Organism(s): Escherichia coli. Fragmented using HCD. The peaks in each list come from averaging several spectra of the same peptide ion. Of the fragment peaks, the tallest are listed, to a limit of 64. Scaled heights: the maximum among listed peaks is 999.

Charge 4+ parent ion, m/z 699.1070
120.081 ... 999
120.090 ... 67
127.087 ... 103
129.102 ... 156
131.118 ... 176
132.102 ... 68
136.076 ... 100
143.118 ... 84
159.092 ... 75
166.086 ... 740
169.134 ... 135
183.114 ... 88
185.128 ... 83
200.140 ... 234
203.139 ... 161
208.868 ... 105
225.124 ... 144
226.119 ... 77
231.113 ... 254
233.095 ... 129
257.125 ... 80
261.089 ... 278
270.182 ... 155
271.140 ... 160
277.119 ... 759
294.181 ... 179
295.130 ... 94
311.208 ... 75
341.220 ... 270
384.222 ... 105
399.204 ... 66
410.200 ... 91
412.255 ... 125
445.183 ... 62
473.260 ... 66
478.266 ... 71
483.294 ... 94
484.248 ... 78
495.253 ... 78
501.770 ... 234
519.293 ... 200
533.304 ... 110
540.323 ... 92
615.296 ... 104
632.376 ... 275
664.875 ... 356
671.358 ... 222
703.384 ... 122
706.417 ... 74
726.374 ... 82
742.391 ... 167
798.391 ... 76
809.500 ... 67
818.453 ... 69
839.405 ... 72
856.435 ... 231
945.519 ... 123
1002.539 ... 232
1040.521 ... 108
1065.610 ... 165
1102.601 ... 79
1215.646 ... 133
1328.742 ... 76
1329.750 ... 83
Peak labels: 120.081 (immonium F) | 166.086 (y1) | 225.124 (b2-NH3) | 226.119 (internal GPA) | 271.140 (internal GVN) | 277.119 (y2-H2O) | 294.181 (internal PPV) | 295.130 (y2) | 341.220 (b3) | 384.222 (internal GVNI) | 399.204 (internal QGVN) | 412.255 (b4) | 478.266 (internal PSPPV) | 483.294 (b5) | 519.293 (internal PPVGPA) | 671.358 (b7) | 742.391 (b8) | 839.405 (b9-NH3) | 856.435 (b9) | 1040.521 (b11)
What it could be:
1. LQVAAGMANPSPPVGPALGQQGVNIMEF	strong, 90%
Calculated monoisotopic mass: 2792.3990 Da | Intensity explained: 47% | Taxon: Escherichia coli | Stretches of unproven order: L1-V3, G6-M7, P10-S11, P12-M26